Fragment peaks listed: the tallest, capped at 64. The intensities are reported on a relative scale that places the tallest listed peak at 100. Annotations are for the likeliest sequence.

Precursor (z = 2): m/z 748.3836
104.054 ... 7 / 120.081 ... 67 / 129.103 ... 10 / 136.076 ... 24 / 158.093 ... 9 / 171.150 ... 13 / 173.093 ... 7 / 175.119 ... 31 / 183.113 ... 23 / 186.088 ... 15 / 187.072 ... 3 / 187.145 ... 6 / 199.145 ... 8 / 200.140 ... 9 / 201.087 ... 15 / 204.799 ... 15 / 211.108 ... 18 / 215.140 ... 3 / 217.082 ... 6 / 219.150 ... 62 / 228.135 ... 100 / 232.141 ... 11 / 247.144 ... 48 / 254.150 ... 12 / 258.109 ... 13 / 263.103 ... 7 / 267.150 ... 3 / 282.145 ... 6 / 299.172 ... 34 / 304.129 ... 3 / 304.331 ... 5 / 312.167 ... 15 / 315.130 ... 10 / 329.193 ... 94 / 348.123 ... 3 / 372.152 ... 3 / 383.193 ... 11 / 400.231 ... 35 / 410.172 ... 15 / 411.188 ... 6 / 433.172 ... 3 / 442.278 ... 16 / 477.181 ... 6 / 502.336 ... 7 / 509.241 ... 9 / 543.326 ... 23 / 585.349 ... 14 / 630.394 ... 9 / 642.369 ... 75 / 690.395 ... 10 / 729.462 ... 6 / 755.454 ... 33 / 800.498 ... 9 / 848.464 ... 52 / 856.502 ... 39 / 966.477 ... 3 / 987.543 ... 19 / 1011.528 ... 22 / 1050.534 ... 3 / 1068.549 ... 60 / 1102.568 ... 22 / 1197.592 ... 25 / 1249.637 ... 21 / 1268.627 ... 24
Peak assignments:
ion	m/z
immonium F	120.081
immonium Y	136.076
y1-NH3	158.093
internal-AE-CO	173.093
y1	175.119
internal-NA	186.088
internal-EG	187.072
internal-TL-CO	187.145
a2	200.140
internal-AE	201.087
b2-NH3	211.108
internal-TL	215.140
b2	228.135
y2	232.141
internal-AEG	258.109
b3-NH3	282.145
b3	299.172
y3-NH3	312.167
internal-NAE	315.130
y3	329.193
internal-NAEG	372.152
b4-NH3	411.188
y4	442.278
y5	543.326
y6	690.395
y8	848.464
y9	1011.528
y10-H2O	1050.534
y10	1068.549
y11	1197.592
y12	1268.627
Match: LNAEGYTGFTLPGR
Est. probability: 99%
Mods: none | Error: +4.0 ppm | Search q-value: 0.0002 | Neutral mass: 1494.753 Da | Order not shown by the fragments: L1-N2, T7-G8

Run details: Protein cleavage by trypsin. The measurements were made on Q Exactive.